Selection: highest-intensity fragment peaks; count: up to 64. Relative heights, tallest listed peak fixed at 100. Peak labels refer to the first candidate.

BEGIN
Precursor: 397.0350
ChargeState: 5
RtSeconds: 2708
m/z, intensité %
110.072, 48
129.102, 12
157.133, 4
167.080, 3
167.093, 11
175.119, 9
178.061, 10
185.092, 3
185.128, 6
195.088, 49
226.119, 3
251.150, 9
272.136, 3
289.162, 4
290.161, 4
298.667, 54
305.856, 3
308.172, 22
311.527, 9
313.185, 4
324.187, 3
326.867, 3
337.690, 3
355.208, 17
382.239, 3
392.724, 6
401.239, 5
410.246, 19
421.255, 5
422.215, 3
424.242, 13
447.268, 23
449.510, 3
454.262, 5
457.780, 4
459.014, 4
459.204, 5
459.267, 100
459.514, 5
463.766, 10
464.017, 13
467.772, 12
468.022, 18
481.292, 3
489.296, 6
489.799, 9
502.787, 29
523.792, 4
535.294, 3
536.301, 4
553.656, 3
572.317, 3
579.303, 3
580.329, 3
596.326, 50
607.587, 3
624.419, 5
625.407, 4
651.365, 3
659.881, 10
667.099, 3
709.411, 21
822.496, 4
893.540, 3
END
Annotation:
110.072 → H immonium
157.133 → int. AL-CO
167.080 → int. PS-H2O
167.093 → int. GH-CO
175.119 → y1+
185.092 → int. PS
185.128 → int. AL
195.088 → int. GH
251.150 → int. HL
272.136 → y2-NH3+
289.162 → y2+
290.161 → b3-H2O+
298.667 → y5++
308.172 → b3+
313.185 → int. KPS
355.208 → y6++
421.255 → b4+
422.215 → int. GHLN
424.242 → b8++
447.268 → y8++
459.267 → y4+
502.787 → y9-NH3++
535.294 → b5+
536.301 → b10-NH3++
579.303 → y5-NH3+
580.329 → b11++
596.326 → y5+
651.365 → y12-NH3++
659.881 → y12++
709.411 → y6+
822.496 → y7+
Top candidate: LGHLNKPSIQALIHGLNR - 99%
Calculated monoisotopic mass: 1980.1381 Da; Protein match: 26S proteasome non-ATPase regulatory subunit 14 (PSMD14, O00487); Residues: 181-198; Taxon: Homo sapiens

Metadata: The origin of the sample is Homo sapiens. The spectra were recorded with HCD fragmentation.